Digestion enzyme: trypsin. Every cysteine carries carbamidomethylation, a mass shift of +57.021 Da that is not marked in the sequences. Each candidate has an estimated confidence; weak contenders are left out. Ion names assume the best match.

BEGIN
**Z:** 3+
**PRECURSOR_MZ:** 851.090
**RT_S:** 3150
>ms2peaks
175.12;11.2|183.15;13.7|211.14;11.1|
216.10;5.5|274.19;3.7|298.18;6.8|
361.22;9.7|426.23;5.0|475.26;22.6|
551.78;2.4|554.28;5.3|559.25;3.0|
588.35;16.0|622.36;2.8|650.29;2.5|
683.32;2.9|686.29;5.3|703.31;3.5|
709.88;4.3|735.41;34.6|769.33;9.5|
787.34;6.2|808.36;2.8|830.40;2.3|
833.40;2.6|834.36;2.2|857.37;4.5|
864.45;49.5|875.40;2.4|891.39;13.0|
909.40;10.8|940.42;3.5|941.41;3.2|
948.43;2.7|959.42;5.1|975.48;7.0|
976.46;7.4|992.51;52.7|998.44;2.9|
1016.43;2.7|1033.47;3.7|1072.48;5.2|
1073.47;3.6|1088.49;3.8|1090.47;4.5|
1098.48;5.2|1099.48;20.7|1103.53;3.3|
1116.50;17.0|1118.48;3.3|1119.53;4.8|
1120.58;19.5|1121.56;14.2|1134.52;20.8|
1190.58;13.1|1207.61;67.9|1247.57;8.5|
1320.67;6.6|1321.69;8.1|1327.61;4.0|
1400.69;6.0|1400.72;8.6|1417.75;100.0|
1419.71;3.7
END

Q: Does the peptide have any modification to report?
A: No modification to report.

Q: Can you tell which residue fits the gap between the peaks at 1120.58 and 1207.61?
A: Observed difference: 87.03. Matching residue: serine (S). Residue mass: 87.03.

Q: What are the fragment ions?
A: 175.12 [y1 +R]; 274.19 [y2 +V]; 361.22 [y3 +S]; 475.26 [y4 +N]; 588.35 [y5 +L]; 735.41 [y6 +F]; 864.45 [y7 +E]; 992.51 [y8 +Q]; 1120.58 [y9 +Q]; 1207.61 [y10 +S]; 1320.67 [y11 +L]; 1417.75 [y12 +P]; 703.31 [b7]; 875.40 [b9 +TA]; 976.46 [b10 +T]; 1033.47 [b11 +G]; 1134.52 [b12 +T]; 975.48 [y8-NH3]; 1103.53 [y9-NH3]; 551.78 [y9-H2O 2+]; 1190.58 [y10-NH3]; 1400.72 [y12-NH3]; 830.40 [y15-NH3 2+]; 686.29 [b7-NH3]; 787.34 [b8-NH3]; 857.37 [b9-H2O]; 959.42 [b10-NH3]; 1016.43 [b11-NH3]; 1116.50 [b12-H2O]; 559.25 [b12-NH3 2+]; 1327.61 [b14-NH3]; 183.15 [internal PL-CO]; 211.14 [internal PL]; 216.10 [internal SQ]; 298.18 [internal PLS]; 426.23 [internal PLSQ]; 1321.69 [y11 iso1]

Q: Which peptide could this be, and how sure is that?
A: QPHGPDATATGTPLSQQEFLNSVR, almost certain

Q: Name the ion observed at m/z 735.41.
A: m/z: 735.41 | Ion: y6 | Description: the last 6 residues (FLNSVR), charge 1+

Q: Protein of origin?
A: t-SNARE coiled-coil homology domain-containing protein (SMACR_07823, A0A8S8ZLB6), residues 60 to 83.